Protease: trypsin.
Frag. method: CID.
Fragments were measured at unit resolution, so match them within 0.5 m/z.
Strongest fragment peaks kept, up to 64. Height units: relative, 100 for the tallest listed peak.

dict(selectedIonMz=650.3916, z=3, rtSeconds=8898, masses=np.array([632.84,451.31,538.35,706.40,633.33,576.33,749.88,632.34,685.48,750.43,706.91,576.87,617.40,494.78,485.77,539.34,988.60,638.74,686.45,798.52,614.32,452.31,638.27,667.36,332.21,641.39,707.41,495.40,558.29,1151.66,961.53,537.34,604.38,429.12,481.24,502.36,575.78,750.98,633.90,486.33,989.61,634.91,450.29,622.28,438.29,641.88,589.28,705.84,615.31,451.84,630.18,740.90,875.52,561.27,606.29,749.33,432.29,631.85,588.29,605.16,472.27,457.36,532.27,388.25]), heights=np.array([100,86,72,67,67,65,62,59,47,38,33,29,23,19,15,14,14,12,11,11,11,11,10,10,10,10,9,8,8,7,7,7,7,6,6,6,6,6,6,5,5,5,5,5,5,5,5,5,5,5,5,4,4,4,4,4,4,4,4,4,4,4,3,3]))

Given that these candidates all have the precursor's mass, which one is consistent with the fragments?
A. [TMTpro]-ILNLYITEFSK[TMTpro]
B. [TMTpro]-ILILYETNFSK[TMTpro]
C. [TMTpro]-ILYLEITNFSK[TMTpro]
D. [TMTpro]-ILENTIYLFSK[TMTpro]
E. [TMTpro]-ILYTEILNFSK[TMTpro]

[TMTpro]-ILENTIYLFSK[TMTpro], choice D. How many b and y ions does each candidate match? 3 for A, 4 for B, 4 for C, 11 for D and 3 for E.

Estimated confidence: very high, 99%
Assignments: {"b5++": 438.29, "y1": 451.31, "y5++": 481.24, "b6-H2O++": 485.77, "b6++": 494.78, "y2": 538.35, "y2 M+1": 539.34, "b7++": 576.33, "y7++": 588.29, "a3": 632.34, "b8++": 632.84, "y3-H2O": 667.36, "y3": 685.48, "y3 M+1": 686.45, "b9++": 706.40, "b10-H2O++": 740.90, "b10++": 749.88, "y4": 798.52, "b5": 875.52, "y5": 961.53, "b6": 988.60, "b6 M+1": 989.61, "b7": 1151.66}